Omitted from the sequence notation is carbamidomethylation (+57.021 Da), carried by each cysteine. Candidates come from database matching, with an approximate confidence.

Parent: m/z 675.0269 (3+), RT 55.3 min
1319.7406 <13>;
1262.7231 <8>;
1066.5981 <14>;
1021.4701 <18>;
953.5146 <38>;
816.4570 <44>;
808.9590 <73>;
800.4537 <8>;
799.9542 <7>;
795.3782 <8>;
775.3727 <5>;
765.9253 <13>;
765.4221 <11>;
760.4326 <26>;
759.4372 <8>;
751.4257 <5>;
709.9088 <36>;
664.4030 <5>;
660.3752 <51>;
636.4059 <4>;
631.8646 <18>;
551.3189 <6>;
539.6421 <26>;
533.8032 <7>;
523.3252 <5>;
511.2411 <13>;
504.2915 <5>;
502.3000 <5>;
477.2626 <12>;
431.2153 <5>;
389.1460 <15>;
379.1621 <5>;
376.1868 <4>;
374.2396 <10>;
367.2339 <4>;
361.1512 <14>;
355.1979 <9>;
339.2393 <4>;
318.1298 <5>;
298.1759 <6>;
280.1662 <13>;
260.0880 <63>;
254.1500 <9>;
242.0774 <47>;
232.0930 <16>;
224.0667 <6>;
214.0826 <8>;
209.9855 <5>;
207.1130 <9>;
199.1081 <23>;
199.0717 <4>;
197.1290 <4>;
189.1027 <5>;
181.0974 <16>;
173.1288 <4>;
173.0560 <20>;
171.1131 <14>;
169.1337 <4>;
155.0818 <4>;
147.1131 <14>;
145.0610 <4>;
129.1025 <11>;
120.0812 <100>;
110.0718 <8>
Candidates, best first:
- DGSFPTVGPVLHGGSLQGGLK (99%)
PTMs: none
Theoretical neutral mass: 2022.0534 Da
Precursor error: +2.7 ppm
Explained intensity: 81%
Identified fragments: {"imm. H": 110.0718, "imm. F": 120.0812, "y1-H2O": 129.1025, "a2": 145.0610, "y1": 147.1131, "internal-GP": 155.0818, "internal-PV-CO": 169.1337, "internal-GL": 171.1131, "b2": 173.0560, "internal-PT-H2O": 181.0974, "internal-PV": 197.1290, "internal-PT": 199.1081, "a3": 232.0930, "b3-H2O": 242.0774, "internal-VGP": 254.1500, "b3": 260.0880, "internal-PTV-H2O": 280.1662, "internal-PTV": 298.1759, "internal-PTVG": 355.1979, "internal-GPVL": 367.2339, "y4": 374.2396, "b4-H2O": 389.1460, "y10++": 477.2626, "y5": 502.3000, "internal-PVLHG": 504.2915, "y11++": 533.8032, "internal-PTVGPV": 551.3189, "y13++": 631.8646, "y14++": 660.3752, "y15++": 709.9088, "y16-H2O++": 751.4257, "y8": 759.4372, "y16++": 760.4326, "y17-H2O++": 799.9542, "y17-NH3++": 800.4537, "y17++": 808.9590, "y9": 816.4570, "y10": 953.5146, "y11": 1066.5981, "y13": 1262.7231, "y14": 1319.7406}

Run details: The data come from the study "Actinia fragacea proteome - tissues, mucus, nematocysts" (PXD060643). The sample originates from Actinia fragacea. Proteome survey of the sea anemone Actinia fragacea, comparing the venomous nematocyst extract with four tissues (acrorhagi, tentacles, mesenteric filaments, column) and mucus secretion. Nematocysts were isolated from pooled tentacles of specimen batches, and tissues and mucus were dissected from three specimens, to catalogue toxins, antimicrobial peptides and other bioactive proteins. Experimental condition: extract: SDT buffer protein extract, trypsin digest. Proteins were cut into peptides with trypsin. The instrument was Q Exactive HF, and the fragmentation method was HCD.